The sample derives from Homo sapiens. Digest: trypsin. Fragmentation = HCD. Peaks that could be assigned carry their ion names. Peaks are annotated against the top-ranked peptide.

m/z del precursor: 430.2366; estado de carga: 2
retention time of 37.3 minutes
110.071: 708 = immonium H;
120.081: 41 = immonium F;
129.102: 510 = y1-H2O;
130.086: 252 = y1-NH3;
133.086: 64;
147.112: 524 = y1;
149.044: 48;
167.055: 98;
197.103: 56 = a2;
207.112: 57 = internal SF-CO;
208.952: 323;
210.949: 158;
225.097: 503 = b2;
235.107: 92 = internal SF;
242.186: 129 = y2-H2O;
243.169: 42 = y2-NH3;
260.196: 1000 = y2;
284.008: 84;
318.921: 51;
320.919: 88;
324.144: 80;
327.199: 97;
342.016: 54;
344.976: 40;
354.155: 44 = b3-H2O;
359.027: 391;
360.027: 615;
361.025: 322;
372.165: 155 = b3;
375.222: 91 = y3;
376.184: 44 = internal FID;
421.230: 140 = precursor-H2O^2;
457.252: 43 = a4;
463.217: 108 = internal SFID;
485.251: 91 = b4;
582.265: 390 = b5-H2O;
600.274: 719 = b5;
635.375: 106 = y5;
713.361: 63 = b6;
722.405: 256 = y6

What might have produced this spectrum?
HSFIDLK
Estimated probability: 98%

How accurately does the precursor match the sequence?
Theory gives m/z 430.2373; the error is then -1.5 ppm.

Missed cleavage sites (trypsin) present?
No.

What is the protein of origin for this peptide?
Protein FAM171B (FAM171B, Q6P995), residues 687 to 693 (shared; other genes: 1).